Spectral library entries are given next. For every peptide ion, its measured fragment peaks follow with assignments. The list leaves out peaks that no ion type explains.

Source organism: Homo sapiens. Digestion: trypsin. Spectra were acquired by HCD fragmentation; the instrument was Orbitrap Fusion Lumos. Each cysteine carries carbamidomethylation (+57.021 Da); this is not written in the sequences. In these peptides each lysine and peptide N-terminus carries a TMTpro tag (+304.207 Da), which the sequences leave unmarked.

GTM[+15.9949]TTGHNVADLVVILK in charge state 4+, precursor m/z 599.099
282.7048  265 <y2++>
305.2136  347 <intact tag>
339.2470  142 <y3++>
451.3195  5995 <y1>
503.7501  425 <b7++>
560.7716  1543 <b8++>
564.4036  4956 <y2>
610.3060  2119 <b9++>
645.8243  1012 <b10++>
677.4874  1571 <y3>
694.3320  334 <b11-H2O++>
703.3378  9999 <b11++>
750.8735  184 <b12-H2O++>
751.3722  190 <b12-NH3++>
759.8798  6054 <b12++>
776.5561  702 <y4>
809.4139  2866 <b13++>
812.4124  224 <b5>
858.9487  518 <b14++>
869.4335  180 <b6>
1006.4927  183 <b7>
How sure: 0.99

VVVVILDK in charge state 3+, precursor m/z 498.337
199.1799  507 <int IL-CO>
201.1231  139 <int LD-CO>
227.1749  119 <int IL>
229.1180  154 <int LD>
305.2137  546 <intact tag>
376.2875  439 <a1>
404.2822  2368 <b1>
451.3194  3374 <y1>
475.3557  245 <a2>
503.3506  4838 <b2>
548.3378  118 <y2-H2O>
566.3463  6518 <y2>
574.4233  426 <a3>
602.4191  9999 <b3>
661.4190  116 <y3-H2O>
673.4928  375 <a4>
679.4302  3684 <y3>
701.4871  8647 <b4>
792.5142  746 <y4>
814.5709  1355 <b5>
How sure: 0.99

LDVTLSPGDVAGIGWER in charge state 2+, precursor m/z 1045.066
175.1185  1582 <y1>
270.1077  332 <int PGD>
305.2138  1281 <intact tag>
390.3029  1375 <a1>
418.2980  3377 <b1>
530.2354  397 <y4-NH3>
533.3251  7199 <b2>
547.2613  997 <y4>
604.3987  493 <a3>
632.3934  2968 <b3>
660.3459  330 <y5>
700.3408  534 <y6-NH3>
715.4305  546 <b4-H2O>
717.3673  913 <y6>
733.4413  3215 <b4>
788.4046  957 <y7>
818.5293  613 <a5>
828.5136  661 <b5-H2O>
846.5253  2489 <b5>
887.4724  9999 <y8>
905.5626  484 <a6>
915.5464  1189 <b6-H2O>
933.5571  3626 <b6>
985.4739  360 <y9-NH3>
1002.4991  419 <y9>
1036.0597  1459 <precursor-H2O++>
1059.5195  551 <y10>
1156.5730  6652 <y11>
1202.6584  1594 <b9>
1243.6055  5126 <y12>
1356.6896  2368 <y13>
1372.7645  458 <b11>
1457.7380  3347 <y14>
1538.7949  336 <y15-H2O>
1556.8057  4993 <y15>
1671.8320  2136 <y16>
How sure: 0.99

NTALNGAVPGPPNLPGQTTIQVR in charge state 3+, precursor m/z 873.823
155.0812  783 <int PG>
175.1185  742 <y1>
309.1551  873 <int PPN>
419.2573  928 <b1>
422.2392  1297 <int PPNL>
463.2297  673 <int PGPPN>
479.2607  561 <int PNLPG>
520.3050  1120 <b2>
576.3131  1734 <int PGPPNL>
591.3419  4206 <b3>
704.4260  3298 <b4>
710.8982  5898 <y13++>
711.3996  5956 <y13++ iso1>
717.4251  553 <y6>
787.9354  1784 <y15++>
788.4365  2732 <y15++ iso1>
818.4688  1296 <b5>
875.4902  2712 <b6>
902.5046  796 <y8>
918.5327  1662 <a7>
929.5018  867 <b7-NH3>
946.5275  7372 <b7>
999.5566  9999 <y9>
1017.6005  753 <a8>
1045.5957  4938 <b8>
1112.6411  870 <y10>
1226.6841  610 <y11>
1323.7378  2407 <y12>
1420.7910  694 <y13>
1574.8634  3925 <y15>
1575.8667  5239 <y15 iso1>
How sure: 0.99

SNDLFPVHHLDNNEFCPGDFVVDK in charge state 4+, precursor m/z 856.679
120.0807  3388 <imm(F)>
270.1081  5742 <int PGD>
417.1764  2036 <int PGDF>
430.1386  1830 <int CPGD>
451.3199  4140 <y1>
516.2449  996 <int PGDFV>
566.3468  7294 <y2>
590.8300  807 <y8++>
603.3062  563 <b13+++>
607.8279  583 <b8++>
621.3162  3447 <b3>
646.3205  1780 <b14+++>
665.4152  9999 <y3>
676.3571  1442 <b9++>
732.8992  989 <b10++>
734.4001  3003 <b4>
764.4833  2776 <y4>
790.4125  1294 <b11++>
847.4346  731 <b12++>
881.4682  3708 <b5>
904.4556  1319 <b13++>
911.5514  1091 <y5>
960.4662  525 <b14-NH3++>
968.9766  4150 <b14++>
1034.0032  638 <b15-NH3++>
1042.5105  3266 <b15++>
1077.5916  1007 <b7>
1114.0156  742 <b16-NH3++>
1122.5256  2186 <b16++>
1180.6520  1446 <y8>
1214.6470  1065 <b8>
1257.0753  530 <b19++>
1257.5784  1131 <b19++ iso1>
How sure: 0.99